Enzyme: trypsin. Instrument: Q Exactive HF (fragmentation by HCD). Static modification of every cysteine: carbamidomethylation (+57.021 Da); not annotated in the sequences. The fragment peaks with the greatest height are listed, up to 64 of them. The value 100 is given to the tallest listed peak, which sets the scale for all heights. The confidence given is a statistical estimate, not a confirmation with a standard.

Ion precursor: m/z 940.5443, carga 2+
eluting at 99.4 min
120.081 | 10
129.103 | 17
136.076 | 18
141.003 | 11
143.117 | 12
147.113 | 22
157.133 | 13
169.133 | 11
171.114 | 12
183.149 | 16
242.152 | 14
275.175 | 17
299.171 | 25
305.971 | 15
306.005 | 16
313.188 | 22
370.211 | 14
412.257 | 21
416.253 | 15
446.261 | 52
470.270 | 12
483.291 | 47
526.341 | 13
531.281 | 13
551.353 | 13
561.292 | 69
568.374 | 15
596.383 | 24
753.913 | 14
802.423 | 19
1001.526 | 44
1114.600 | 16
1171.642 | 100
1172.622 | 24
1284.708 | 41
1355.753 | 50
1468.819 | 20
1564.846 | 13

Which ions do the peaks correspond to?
[(147.113, "y1 +K"), (446.261, "y4 +EAV"), (561.292, "y5 +D"), (802.423, "y8 +GAL"), (1001.526, "y10 +AQ"), (1114.600, "y11 +I"), (1171.642, "y12 +G"), (1284.708, "y13 +L"), (1355.753, "y14 +A"), (1468.819, "y15 +L"), (171.114, "b2 +IG"), (412.257, "b5 +VAA"), (596.383, "b7 +LA"), (129.103, "y1-H2O"), (143.117, "a2"), (242.152, "int(VAA)"), (299.171, "int(GVAA)"), (313.188, "int(IAQ)"), (370.211, "int(GIAQ)")]

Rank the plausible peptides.
#1 IGVAALALGIAQGALDEAVK [near certain, 99%]

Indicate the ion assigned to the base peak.
Identity of m/z 1171.642: y12 - the last 12 residues (GIAQGALDEAVK), charge 1+.